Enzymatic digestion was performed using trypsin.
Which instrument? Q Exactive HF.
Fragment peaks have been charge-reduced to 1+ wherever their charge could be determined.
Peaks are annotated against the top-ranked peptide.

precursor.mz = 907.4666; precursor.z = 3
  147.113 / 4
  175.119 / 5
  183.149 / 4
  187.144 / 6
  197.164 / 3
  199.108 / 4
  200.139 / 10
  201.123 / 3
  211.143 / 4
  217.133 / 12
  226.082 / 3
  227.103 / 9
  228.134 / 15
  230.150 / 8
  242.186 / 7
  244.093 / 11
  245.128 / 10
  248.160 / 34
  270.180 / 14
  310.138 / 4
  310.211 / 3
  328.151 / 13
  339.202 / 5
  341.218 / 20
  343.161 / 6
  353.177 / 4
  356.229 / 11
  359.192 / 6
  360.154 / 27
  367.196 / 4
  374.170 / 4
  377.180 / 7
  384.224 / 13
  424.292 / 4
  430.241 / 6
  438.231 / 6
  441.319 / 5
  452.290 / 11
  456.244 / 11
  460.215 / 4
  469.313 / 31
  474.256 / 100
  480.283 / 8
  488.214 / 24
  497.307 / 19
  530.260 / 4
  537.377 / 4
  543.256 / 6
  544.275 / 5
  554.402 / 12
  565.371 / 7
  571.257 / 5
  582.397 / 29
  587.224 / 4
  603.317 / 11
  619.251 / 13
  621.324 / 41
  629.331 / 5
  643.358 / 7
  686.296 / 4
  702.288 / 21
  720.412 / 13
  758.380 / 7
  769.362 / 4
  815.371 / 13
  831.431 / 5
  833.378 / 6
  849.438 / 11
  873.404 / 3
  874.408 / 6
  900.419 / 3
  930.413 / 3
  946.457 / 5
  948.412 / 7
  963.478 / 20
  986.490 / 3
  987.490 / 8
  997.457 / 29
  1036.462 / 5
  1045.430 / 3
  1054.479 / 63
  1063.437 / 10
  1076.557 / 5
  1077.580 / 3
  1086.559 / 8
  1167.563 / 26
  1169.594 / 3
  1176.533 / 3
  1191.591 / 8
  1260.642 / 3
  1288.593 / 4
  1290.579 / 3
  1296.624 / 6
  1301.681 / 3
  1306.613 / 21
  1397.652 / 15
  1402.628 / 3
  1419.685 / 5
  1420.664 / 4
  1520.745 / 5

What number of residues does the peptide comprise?
23 residues.

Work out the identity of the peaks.
147.113 [y1], 248.160 [y2], 474.256 [y4], 621.324 [y5], 849.438 [y7], 963.478 [y8], 1076.557 [y9], 1191.591 [y10], 1306.613 [y11], 1520.745 [y13], 242.186 [b2], 356.229 [b3], 469.313 [b4], 582.397 [b5], 1301.681 [b11], 230.150 [y2-18], 359.192 [y3-18], 456.244 [y4-18], 603.317 [y5-18], 831.431 [y7-18], 946.457 [y8-17], 1288.593 [y11-18], 339.202 [b3-17], 452.290 [b4-17], 565.371 [b5-17], 441.319 [a4], 554.402 [a5], 310.138 [int(PET-18)], 328.151 [int(PET)], 341.218 [int(NII)], 343.161 [int(DLN)], 360.154 [int(PFD)], 374.170 [int(FPE)], 488.214 [int(PFDQ)], 619.251 [int(PFDQM)]

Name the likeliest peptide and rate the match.
IKNIIPFDQMTIDDLNEVFPETK (firm)